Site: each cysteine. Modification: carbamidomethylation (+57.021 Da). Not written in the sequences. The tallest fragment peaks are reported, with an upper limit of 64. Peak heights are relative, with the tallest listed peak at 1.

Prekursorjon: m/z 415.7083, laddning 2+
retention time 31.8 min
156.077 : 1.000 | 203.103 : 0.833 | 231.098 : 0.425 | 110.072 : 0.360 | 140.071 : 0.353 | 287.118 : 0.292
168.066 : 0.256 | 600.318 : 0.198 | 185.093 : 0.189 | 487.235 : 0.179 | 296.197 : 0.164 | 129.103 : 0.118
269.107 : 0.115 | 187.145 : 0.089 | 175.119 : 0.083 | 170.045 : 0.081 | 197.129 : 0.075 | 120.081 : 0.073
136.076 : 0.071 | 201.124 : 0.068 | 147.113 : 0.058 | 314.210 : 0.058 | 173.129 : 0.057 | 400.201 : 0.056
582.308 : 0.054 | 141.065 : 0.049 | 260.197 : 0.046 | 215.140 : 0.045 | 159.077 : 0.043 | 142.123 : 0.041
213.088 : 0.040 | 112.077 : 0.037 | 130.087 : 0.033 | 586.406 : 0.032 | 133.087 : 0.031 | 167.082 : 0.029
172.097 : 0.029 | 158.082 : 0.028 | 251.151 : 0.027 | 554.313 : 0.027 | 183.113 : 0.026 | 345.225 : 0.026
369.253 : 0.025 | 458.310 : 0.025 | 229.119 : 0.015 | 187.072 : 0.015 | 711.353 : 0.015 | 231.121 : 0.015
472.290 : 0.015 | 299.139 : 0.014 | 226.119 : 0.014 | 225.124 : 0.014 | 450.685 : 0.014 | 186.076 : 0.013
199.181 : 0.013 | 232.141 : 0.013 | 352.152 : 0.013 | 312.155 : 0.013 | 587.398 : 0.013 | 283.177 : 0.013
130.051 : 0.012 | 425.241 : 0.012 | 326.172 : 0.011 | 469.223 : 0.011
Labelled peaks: 110.072 (immonium H) | 156.077 (y1) | 173.129 (LS-CO internal) | 183.113 (LS-H2O internal) | 201.124 (LS internal) | 203.103 (a2) | 213.088 (b2-H2O) | 231.098 (b2) | 269.107 (y2-H2O) | 287.118 (y2) | 296.197 (LSL-H2O internal) | 314.210 (LSL internal) | 326.172 (b3-H2O) | 400.201 (y3) | 469.223 (y4-H2O) | 487.235 (y4) | 582.308 (y5-H2O) | 600.318 (y5) | 711.353 (y6-H2O)
Candidate: TELSLMH
Confidence: confident, 99%
Calculated mass: 829.4004 Da
Precursor mass error: +2.0 ppm
Matched intensity: 64%
Protein match: Autophagy-related protein 9A (ATG9A, Q7Z3C6)
Location: 553-559
Organism: Homo sapiens
Measured neutral mass: 829.402 Da

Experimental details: Species sampled: Homo sapiens. Ions fragmented via HCD.